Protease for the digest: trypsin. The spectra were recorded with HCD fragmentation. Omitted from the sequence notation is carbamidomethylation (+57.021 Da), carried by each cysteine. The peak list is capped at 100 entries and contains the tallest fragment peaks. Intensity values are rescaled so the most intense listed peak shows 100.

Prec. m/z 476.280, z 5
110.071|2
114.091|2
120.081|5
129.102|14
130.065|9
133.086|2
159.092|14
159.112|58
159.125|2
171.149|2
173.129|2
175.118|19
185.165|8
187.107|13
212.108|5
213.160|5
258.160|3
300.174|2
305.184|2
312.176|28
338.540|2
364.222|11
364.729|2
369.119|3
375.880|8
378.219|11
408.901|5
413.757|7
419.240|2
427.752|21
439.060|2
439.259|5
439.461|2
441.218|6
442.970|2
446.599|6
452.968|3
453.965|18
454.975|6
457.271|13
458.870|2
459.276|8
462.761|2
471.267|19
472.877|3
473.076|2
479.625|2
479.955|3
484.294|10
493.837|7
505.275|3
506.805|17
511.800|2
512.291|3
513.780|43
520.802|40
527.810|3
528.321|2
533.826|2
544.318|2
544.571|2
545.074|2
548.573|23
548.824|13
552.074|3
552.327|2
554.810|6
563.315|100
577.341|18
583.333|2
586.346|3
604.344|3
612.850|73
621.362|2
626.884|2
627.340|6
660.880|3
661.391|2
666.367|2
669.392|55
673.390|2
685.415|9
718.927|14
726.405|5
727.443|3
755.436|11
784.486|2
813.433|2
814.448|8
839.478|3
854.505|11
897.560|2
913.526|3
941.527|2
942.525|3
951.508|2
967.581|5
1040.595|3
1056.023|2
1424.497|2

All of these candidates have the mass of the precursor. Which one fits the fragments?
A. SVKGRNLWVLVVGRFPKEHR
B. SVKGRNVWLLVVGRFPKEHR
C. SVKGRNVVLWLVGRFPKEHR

It's A: SVKGRNLWVLVVGRFPKEHR. The matched b and y ions number 22 for A, 19 for B and 12 for C.

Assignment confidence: 99%
Matched peaks:
m/z 175.118: y1
m/z 312.176: y2
m/z 441.218: y3
m/z 666.367: y5
m/z 813.433: y6
m/z 513.780: y8^2
m/z 563.315: y9^2
m/z 375.880: y9^3
m/z 612.850: y10^2
m/z 408.901: y10^3
m/z 669.392: y11^2
m/z 446.599: y11^3
m/z 718.927: y12^2
m/z 479.625: y12^3
m/z 439.060: y18^5
m/z 458.870: y19^5
m/z 187.107: b2
m/z 528.321: b5
m/z 941.527: b8
m/z 471.267: b8^2
m/z 1040.595: b9
m/z 520.802: b9^2
m/z 577.341: b10^2
m/z 626.884: b11^2
m/z 212.108: y3-18^2
m/z 660.880: y11-17^2
m/z 511.800: b9-18^2
m/z 512.291: b9-17^2
m/z 159.112: a2
m/z 472.877: precursor-17^5
m/z 185.165: int VL-28
m/z 213.160: int VL
m/z 110.071: H immonium
m/z 120.081: F immonium
m/z 159.092: W immonium
m/z 439.259: y18^5 iso1
m/z 439.461: y18^5 iso2
m/z 473.076: precursor-17^5 iso1
m/z 479.955: y12^3 iso1
m/z 942.525: b8 iso1